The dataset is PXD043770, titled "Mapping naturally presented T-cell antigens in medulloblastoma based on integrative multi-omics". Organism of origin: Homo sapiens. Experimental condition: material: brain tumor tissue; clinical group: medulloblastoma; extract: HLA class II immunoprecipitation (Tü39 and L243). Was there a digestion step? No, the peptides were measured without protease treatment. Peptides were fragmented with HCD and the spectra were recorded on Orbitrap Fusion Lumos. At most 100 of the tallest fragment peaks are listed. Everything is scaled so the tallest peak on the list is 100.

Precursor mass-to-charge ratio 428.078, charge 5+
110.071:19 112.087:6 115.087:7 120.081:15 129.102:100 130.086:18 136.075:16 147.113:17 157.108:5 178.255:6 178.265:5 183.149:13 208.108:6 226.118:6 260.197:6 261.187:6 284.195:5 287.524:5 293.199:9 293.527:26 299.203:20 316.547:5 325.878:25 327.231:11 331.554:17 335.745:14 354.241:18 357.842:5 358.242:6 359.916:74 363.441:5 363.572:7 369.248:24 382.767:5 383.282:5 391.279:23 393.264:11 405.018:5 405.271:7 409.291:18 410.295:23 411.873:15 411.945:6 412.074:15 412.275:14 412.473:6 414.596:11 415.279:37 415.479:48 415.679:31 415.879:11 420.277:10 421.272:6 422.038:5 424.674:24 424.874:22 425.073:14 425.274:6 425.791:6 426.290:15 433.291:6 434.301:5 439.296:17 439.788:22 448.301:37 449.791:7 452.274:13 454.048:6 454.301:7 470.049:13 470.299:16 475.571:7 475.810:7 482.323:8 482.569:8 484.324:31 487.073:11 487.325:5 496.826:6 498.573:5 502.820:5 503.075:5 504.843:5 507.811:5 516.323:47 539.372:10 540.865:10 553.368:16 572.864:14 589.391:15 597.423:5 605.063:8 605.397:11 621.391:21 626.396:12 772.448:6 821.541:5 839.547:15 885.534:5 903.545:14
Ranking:
- RRVLKKNPLKNLRIM[Oxidation]LK - 0.99
Modifications: oxidation on M15
Theoretical neutral mass: 2135.3565 Da
Cleavages seen: 10 of 16
Species: Homo sapiens
Residues whose order the peaks leave open: L4-K5, N11-M15
What each peak is:
147.113: y1
260.197: y2
903.545: y7
452.274: y7++
516.323: y8++
572.864: y9++
621.391: y10++
414.596: y10+++
157.108: b2++
412.275: b3
327.231: b5++
391.279: b6++
261.187: b6+++
448.301: b7++
299.203: b7+++
496.826: b8++
331.554: b8+++
553.368: b9++
369.248: b9+++
411.945: b10+++
626.396: b15+++
129.102: y1-H2O
130.086: y1-NH3
839.547: y7-CH4SO
420.277: y7-CH4SO++
484.324: y8-CH4SO++
507.811: y8-NH3++
540.865: y9-CH4SO++
589.391: y10-CH4SO++
382.767: b6-NH3++
439.296: b7-H2O++
439.788: b7-NH3++
415.279: precursor-CH4SO^5
424.674: precursor-NH3^5
112.087: Imm-R-NH3
415.479: precursor-CH4SO^5 13C
415.679: precursor-CH4SO^5 13C2
415.879: precursor-CH4SO^5 13C3
424.874: precursor-NH3^5 13C
425.073: precursor-NH3^5 13C2
425.274: precursor-NH3^5 13C3